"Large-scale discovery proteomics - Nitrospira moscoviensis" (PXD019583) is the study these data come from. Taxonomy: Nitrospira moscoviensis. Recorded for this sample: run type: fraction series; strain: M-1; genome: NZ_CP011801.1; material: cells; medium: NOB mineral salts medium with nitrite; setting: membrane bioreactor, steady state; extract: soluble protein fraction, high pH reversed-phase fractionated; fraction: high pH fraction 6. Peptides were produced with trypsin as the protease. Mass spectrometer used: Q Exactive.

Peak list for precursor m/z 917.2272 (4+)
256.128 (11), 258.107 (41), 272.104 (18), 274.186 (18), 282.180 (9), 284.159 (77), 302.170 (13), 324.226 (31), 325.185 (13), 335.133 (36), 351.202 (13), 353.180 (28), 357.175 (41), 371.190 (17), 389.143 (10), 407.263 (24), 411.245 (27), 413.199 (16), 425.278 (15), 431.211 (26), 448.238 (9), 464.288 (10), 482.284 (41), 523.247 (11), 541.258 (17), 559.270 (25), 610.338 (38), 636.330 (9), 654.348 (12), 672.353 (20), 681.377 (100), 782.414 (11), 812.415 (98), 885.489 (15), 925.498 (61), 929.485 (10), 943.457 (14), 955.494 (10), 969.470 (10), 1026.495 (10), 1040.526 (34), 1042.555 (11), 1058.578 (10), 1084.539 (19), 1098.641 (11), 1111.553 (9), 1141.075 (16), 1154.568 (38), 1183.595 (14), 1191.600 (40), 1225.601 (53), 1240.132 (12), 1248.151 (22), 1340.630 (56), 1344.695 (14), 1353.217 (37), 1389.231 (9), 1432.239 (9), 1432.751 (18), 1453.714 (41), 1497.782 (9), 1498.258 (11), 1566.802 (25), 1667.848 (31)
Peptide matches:
* TTVEQIMSAPILTIEENKTLLDANDLMAQAHVR (0.99)
Theoretical neutral mass: 3664.8804 Da
Bonds covered: 25 of 32
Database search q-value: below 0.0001
From protein: CBS domain-containing protein (NITMOv2_1775, A0A0K2GB69)
Protein's organism: Nitrospira moscoviensis
Measured neutral mass: 3664.880 Da
Fragment ions: [(274.186, "y2"), (411.245, "y3"), (482.284, "y4"), (610.338, "y5"), (681.377, "y6"), (812.415, "y7"), (925.498, "y8"), (1040.526, "y9"), (1154.568, "y10"), (1225.601, "y11"), (1340.630, "y12"), (1453.714, "y13"), (1566.802, "y14"), (1667.848, "y15"), (955.494, "y17(2+)"), (1084.539, "y19(2+)"), (1141.075, "y20(2+)"), (1191.600, "y21(2+)"), (1248.151, "y22(2+)"), (1353.217, "y24(2+)"), (1432.239, "y26(2+)"), (302.170, "b3"), (431.211, "b4"), (559.270, "b5"), (672.353, "b6"), (1344.695, "y24-NH3(2+)"), (284.159, "b3-H2O"), (413.199, "b4-H2O"), (541.258, "b5-H2O"), (654.348, "b6-H2O"), (943.457, "b9-H2O"), (256.128, "internal-SAP"), (258.107, "internal-EQ"), (282.180, "internal-API"), (324.226, "internal-PIL"), (353.180, "internal-EQI-H2O"), (357.175, "internal-VEQ"), (371.190, "internal-EQI"), (1432.751, "y26(2+)+i")]